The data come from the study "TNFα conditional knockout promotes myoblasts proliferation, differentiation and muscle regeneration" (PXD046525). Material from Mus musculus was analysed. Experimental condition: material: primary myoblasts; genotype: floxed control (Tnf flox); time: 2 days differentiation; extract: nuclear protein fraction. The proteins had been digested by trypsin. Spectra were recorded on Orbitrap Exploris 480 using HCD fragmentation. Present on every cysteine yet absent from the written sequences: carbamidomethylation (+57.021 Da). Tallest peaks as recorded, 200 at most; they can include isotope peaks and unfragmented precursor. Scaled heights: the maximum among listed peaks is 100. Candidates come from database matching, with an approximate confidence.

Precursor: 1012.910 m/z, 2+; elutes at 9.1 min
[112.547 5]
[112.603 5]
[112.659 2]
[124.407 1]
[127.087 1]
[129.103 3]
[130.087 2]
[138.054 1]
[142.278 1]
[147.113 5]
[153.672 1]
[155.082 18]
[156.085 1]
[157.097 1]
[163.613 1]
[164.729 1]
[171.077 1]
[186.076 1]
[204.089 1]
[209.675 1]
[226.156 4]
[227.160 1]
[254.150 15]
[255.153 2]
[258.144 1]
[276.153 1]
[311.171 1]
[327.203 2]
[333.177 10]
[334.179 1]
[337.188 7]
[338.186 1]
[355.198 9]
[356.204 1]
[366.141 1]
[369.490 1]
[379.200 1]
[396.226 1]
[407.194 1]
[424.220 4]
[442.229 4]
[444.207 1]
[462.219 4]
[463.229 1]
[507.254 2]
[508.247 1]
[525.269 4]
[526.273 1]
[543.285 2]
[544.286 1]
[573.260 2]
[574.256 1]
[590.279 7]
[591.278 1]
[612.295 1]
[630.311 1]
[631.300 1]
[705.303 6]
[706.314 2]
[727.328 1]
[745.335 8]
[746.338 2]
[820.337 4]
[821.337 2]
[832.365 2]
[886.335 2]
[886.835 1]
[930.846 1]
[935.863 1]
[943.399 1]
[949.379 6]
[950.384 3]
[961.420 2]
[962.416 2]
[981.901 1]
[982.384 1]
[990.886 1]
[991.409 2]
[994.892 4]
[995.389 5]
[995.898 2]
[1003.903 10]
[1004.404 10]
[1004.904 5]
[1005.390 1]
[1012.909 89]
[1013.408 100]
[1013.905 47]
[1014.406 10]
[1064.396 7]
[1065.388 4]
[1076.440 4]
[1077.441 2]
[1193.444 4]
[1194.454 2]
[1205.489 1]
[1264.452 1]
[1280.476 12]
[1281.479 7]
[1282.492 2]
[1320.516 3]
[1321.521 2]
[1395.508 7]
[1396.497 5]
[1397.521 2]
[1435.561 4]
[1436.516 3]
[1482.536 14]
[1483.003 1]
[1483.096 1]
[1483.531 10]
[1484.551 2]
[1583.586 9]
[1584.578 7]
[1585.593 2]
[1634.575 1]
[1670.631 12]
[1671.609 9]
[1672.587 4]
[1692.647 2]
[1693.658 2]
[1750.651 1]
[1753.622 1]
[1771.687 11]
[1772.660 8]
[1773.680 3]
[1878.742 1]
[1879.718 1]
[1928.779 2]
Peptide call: PGVTSTSDSEDEDDQEGEK (0.99)
Modifications: none; Chemical formula: C78H121N21O42; Matched intensity: 84%; Source protein: PC4 and SFRS1-interacting protein (Psip1, Q99JF8); Neutral mass: 2023.805 Da; Residues the ladder does not order: P1-G2
Matched peaks: 127.087 [a2], 129.103 [y1-H2O], 130.087 [y1-NH3], 147.113 [y1], 155.082 [b2], 156.085 [b2 13C], 157.097 [internal GV], 226.156 [a3], 227.160 [a3 13C], 254.150 [b3], 255.153 [b3 13C], 258.144 [y2-H2O], 276.153 [y2], 327.203 [a4], 333.177 [y3], 334.179 [y3 13C], 337.188 [b4-H2O], 355.198 [b4], 356.204 [b4 13C], 424.220 [b5-H2O], 442.229 [b5], 444.207 [y4-H2O], 462.219 [y4], 525.269 [b6-H2O], 526.273 [b6-H2O 13C], 543.285 [b6], 544.286 [b6 13C], 573.260 [y5-NH3], 590.279 [y5], 591.278 [y5 13C], 612.295 [b7-H2O], 630.311 [b7], 705.303 [y6], 727.328 [b8-H2O], 745.335 [b8], 746.338 [b8 13C], 820.337 [y7], 821.337 [y7 13C], 832.365 [b9], 886.335 [y16²⁺], 886.835 [y16²⁺ 13C], 935.863 [y17²⁺], 943.399 [b10-H2O], 949.379 [y8], 950.384 [y8 13C], 961.420 [b10], 962.416 [b10 13C], 1003.903 [parent-H2O²⁺], 1004.404 [parent-H2O²⁺ 13C], 1004.904 [parent-H2O²⁺ 13C2], 1012.909 [parent²⁺], 1013.408 [parent²⁺ 13C], 1013.905 [parent²⁺ 13C2], 1014.406 [parent²⁺ 13C3], 1064.396 [y9], 1076.440 [b11], 1077.441 [b11 13C], 1193.444 [y10], 1194.454 [y10 13C], 1205.489 [b12], 1280.476 [y11], 1281.479 [y11 13C], 1282.492 [y11 13C2], 1320.516 [b13], 1321.521 [b13 13C], 1395.508 [y12], 1482.536 [y13], 1483.531 [y13 13C], 1583.586 [y14], 1584.578 [y14 13C], 1585.593 [y14 13C2], 1670.631 [y15], 1692.647 [b16], 1693.658 [b16 13C], 1771.687 [y16]